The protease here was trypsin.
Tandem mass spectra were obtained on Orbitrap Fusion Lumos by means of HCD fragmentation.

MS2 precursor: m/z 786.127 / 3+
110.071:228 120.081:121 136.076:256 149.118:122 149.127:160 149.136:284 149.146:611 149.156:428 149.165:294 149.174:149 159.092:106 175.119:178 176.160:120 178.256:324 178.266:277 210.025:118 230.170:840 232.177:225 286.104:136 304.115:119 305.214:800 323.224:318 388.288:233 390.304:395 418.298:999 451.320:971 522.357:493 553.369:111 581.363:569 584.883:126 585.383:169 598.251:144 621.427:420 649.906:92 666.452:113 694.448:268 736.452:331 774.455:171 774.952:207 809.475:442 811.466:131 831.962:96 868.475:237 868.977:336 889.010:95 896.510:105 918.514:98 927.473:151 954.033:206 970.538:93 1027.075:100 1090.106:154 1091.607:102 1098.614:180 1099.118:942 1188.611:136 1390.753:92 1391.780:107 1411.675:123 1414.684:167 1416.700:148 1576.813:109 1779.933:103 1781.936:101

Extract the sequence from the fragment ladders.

The precursor ion at m/z 786.127 carries charge 3+, so its neutral mass is 2355.359 Da.

y-ion ladder, read starting at the C-terminus, from H2O plus a proton (19.018):
y1 451.320: +432.302 = K(+304.21)
y2 522.357: +71.037 = A
y3 621.427: +99.070 = V
y4 736.452: +115.025 = D
Remaining mass between the last y ion and MH+: 1619.91 = a gap, left open

b series, read from the N-terminus, starting from a proton (1.007):
b1 418.298: +417.291 = L/I with the terminal +304.21
b2 581.363: +163.065 = Y
b3 694.448: +113.085 = L/I
b4 809.475: +115.027 = D
b5 896.510: +87.035 = S
b7 1188.611: +292.101 = possibly E + Y

Between the cleavages of b 1188.611 and y 736.452, by the precursor mass: 432.31 = K(+304.21)

These singly charged ions give only part of the sequence: [+304.2071]-LYLDS<292.101>K[+304.2071]DVAK[+304.2071]. Each L may be isoleucine.

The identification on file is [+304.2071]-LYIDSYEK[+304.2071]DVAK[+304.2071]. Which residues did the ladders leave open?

292.101: YE, 292.106 by calculation
Whole peptide: calculated 2355.351 Da, measured 2355.359.

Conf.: 99%
Assigned peaks:
y1: 451.320
y2: 522.357
y3: 621.427
y4: 736.452
y5(2+): 584.883
y8(2+): 774.455
y9(2+): 831.962
b1: 418.298
b2: 581.363
b3: 694.448
b4: 809.475
b5: 896.510
b7: 1188.611
b9(2+): 868.475
a1: 390.304
a2: 553.369
a3: 666.452
immonium Y: 136.076
intact tag: 305.214
y5(2+)+i: 585.383
y8(2+)+i: 774.952
b9(2+)+i: 868.977